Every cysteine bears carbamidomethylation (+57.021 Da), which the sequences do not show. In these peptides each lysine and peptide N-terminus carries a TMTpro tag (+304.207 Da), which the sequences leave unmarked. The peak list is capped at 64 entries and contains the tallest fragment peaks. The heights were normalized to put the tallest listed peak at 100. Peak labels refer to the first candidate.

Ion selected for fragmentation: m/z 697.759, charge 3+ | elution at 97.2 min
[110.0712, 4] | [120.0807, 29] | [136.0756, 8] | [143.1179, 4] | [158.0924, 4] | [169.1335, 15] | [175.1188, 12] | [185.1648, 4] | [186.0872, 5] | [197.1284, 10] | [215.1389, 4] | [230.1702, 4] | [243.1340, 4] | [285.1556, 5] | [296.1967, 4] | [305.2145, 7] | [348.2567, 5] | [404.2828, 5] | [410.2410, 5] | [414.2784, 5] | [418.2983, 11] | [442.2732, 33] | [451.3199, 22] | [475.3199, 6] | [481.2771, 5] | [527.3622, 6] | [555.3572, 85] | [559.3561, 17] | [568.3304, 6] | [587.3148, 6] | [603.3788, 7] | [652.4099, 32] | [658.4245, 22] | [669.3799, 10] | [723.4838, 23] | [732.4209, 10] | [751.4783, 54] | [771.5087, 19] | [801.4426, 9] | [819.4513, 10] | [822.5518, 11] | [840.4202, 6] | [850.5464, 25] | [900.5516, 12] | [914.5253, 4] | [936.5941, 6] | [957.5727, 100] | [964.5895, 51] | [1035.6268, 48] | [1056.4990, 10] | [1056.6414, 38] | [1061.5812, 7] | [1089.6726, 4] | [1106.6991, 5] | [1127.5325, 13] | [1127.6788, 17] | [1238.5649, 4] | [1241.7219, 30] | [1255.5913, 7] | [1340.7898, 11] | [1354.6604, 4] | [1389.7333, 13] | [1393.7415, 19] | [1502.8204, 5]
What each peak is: 110.07 -> imm H, 158.09 -> y1-NH3, 169.13 -> internal PV-CO, 175.12 -> y1, 186.09 -> internal NA, 197.13 -> internal PV, 215.14 -> internal IT, 243.13 -> internal EI, 285.16 -> internal VNA, 296.20 -> internal PVV, 305.21 -> intact tag, 410.24 -> internal PVVN, 414.28 -> a1, 442.27 -> b1, 481.28 -> internal PVVNA, 527.36 -> a2, 555.36 -> b2, 559.36 -> y5, 652.41 -> b3, 658.42 -> y6, 723.48 -> a4, 751.48 -> b4, 771.51 -> y7, 822.55 -> a5, 850.55 -> b5, 900.55 -> y8, 936.59 -> a6, 957.57 -> y9, 964.59 -> b6, 1035.63 -> b7, 1056.64 -> y10, 1127.68 -> y11, 1241.72 -> y12, 1340.79 -> y13
What it could be: {"HLPVVNAVGEIVGIITR": 0.99}
Molecular formula: C89[13C]7H164N24[15N]2O25
Calculated mass: 2090.2536 Da
Bond coverage: 13 of 16
Protein match: Chloride channel protein (Clcn6, A6IU39)
Position in protein: 835-851
Taxon: Rattus norvegicus

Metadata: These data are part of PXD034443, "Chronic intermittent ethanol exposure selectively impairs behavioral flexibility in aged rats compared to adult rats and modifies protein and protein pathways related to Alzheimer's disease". Organism: Rattus norvegicus. Sample details: material: hippocampus; time: young adult (8 weeks old at start); tmt mix: ethanol gavage and water gavage rats; fraction: 24. Digestion of the proteins employed trypsin. Spectra were acquired on Q Exactive HF.